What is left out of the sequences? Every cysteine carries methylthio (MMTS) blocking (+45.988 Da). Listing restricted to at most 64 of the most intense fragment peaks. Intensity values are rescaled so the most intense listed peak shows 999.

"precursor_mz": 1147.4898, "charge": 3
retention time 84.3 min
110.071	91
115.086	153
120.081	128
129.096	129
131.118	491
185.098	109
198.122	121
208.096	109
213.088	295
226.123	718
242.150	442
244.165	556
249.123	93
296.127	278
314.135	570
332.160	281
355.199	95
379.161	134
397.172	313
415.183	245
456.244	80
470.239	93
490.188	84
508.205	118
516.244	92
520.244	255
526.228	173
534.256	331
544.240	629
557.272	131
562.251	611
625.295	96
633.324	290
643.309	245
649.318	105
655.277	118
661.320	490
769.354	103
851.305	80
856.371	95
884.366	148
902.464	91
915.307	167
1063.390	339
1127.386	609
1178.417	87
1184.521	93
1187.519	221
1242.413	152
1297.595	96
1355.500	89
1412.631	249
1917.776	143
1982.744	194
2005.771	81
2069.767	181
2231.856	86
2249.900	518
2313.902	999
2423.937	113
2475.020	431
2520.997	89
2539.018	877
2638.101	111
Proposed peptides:
- IQPDTTFVPQPFSPDMFHLDPDMCDM[+15.9949]EPK, probability 0.90
PTMs: oxidation on M26
Chemical formula: C151H222N34O48S5
Error: -3.0 ppm
Bonds covered: 12 of 28
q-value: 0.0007
From protein: Serum albumin 2 (EOD39_11471, A0A662YVA5)
Position in protein: 555-583
Measured neutral mass: 3439.448 Da
Order not shown by the fragments: I1-Q2, P3-F7, P9-Q10, P11-F12, P14-H18, P21-D22, M23-D25, M26-E27, P28-K29
Assigned peaks:
110.071  Imm-H
120.081  Imm-F
242.150  b2
244.165  y2
314.135  internal PDT
332.160  internal PFS
355.199  y3-H2O
415.183  internal PDTT
456.244  y4-CH4SO
470.239  internal PQPF
520.244  y4
544.240  internal PFSPD
557.272  internal PQPFS
562.251  internal PDTTF
661.320  internal PDTTFV
851.305  y7-CH4SO
902.464  b8
915.307  y7
1063.390  y9-CH4SO
1127.386  y9
1178.417  y10-CH4SO
1242.413  y10
1355.500  y11
1982.744  y16
2005.771  y17-CH4SO
2069.767  y17
2249.900  y19-CH4SO
2313.902  y19
2423.937  y20-H2O
2475.020  y21-CH4SO
2520.997  y21-H2O
2539.018  y21
2638.101  y22

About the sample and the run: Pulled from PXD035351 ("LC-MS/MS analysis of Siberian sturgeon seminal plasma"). Source organism: Acipenser baerii. For digestion, trypsin was used. Source instrument: Orbitrap Exploris 480.